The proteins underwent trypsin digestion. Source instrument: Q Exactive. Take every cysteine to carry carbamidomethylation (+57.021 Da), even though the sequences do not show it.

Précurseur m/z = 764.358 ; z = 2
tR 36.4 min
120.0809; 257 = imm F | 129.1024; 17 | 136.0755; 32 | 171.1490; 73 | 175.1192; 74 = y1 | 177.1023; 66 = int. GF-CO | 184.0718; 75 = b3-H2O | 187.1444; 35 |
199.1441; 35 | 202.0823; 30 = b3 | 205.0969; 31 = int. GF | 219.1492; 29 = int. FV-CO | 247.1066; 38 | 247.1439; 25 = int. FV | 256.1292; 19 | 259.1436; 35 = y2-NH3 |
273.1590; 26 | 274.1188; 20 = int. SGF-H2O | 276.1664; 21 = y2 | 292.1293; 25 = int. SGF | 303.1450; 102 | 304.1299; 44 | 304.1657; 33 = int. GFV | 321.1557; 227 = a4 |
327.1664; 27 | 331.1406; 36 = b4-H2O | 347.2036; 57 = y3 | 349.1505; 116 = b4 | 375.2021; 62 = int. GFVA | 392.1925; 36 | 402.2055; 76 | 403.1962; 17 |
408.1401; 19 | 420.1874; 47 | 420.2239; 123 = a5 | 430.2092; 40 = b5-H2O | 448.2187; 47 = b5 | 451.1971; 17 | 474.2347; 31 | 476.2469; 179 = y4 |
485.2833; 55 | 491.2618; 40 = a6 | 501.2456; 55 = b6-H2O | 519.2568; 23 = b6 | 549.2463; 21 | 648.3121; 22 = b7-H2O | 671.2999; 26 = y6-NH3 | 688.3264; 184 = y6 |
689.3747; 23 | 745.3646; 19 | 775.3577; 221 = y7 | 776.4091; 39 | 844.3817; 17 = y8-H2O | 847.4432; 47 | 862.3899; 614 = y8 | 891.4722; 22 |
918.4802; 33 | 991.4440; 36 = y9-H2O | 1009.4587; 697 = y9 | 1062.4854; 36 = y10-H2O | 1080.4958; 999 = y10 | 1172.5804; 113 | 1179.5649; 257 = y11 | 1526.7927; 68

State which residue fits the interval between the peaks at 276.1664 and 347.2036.
Measured gap 71.0372 versus residue mass 71.0371: a match to alanine (A).

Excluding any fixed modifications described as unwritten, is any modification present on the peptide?
The answer is no.

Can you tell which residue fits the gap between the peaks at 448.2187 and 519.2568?
The distance between the peaks is 71.0381, which fits the residue mass of alanine (A), 71.0371.

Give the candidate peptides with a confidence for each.
GSGFVAFSSPDEATR
Confidence: secure

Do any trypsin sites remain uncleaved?
The peptide contains none.

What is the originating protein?
Polyadenylate-binding protein (LOC112291280, A9SVZ7, Physcomitrium patens), residues 347 to 361; the same sequence is also encoded elsewhere (other genes: 1).

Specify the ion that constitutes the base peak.
m/z 1080.4958 corresponds to y10, i.e. the last 10 residues (AFSSPDEATR), charge 1+.